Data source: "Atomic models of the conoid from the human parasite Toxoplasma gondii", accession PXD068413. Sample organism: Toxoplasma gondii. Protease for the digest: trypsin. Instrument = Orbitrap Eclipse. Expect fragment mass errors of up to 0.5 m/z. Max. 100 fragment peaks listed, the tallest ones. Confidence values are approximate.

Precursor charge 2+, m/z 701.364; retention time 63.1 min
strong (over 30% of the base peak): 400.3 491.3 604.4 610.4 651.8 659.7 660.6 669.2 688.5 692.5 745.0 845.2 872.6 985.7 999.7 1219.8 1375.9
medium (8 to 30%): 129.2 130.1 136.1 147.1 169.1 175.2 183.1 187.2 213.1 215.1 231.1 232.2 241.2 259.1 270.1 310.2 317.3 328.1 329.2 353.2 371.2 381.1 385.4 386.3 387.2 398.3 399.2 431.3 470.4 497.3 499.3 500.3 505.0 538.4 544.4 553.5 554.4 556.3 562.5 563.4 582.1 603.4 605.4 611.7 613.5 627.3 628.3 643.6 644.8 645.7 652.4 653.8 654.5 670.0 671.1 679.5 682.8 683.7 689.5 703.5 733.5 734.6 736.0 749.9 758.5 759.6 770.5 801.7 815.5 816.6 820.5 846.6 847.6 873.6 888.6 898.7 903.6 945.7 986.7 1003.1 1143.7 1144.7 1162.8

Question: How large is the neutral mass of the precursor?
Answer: 1400.713 Da, from (m/z − 1.00728) × 2.

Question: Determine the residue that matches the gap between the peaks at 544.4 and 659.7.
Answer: The gap amounts to 115.3; the matching residue is aspartate (D) at residue mass 115.0.

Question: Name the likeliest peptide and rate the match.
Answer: EESALNVDINGLK (confidence 99%)

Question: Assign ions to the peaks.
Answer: {"129.2": "y1-H2O", "147.1": "y1", "231.1": "a2", "241.2": "b2-H2O", "259.1": "b2", "317.3": "y3", "328.1": "b3-H2O", "399.2": "b4-H2O", "431.3": "y4", "544.4": "y5", "627.3": "b6-NH3", "659.7": "y6", "692.5": "precursor-H2O++", "758.5": "y7", "872.6": "y8", "873.6": "y8 M+1", "985.7": "y9", "986.7": "y9 M+1", "1143.7": "y11", "1144.7": "y11 M+1"}

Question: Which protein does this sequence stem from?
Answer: Dihydroorotate dehydrogenase (quinone), mitochondrial (TGME49_210790, A0A125YJK1), residues 227 to 239.

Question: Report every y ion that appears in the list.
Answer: y1, y3, y4, y5, y6, y7, y8, y9 and y11.

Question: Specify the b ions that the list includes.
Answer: b2.

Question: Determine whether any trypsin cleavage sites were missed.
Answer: Missed sites: 0.